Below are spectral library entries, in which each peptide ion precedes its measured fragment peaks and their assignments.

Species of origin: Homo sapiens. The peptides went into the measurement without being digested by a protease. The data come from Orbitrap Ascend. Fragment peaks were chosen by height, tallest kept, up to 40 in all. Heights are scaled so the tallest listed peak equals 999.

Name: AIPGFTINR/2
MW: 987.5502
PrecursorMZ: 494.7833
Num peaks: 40
120.081 712 imm F
129.102 66
132.102 141
133.032 45
150.059 76
157.134 55 a2
173.129 97
219.134 219
249.098 69
266.125 47
279.152 39
279.170 276
317.219 39
365.193 58
373.208 40
503.293 52 y4
537.303 45
538.304 80
558.231 74
574.273 47
575.262 48
592.282 78
610.295 84
650.363 89 y5
671.315 216
673.343 67
674.333 101
681.369 90
685.376 43
691.353 340
707.384 236 y6
709.363 311
712.336 41
722.327 41
740.337 297
770.384 189
788.418 48
804.437 999 y7
839.407 190
856.427 151
Assignment confidence: very strong, 99%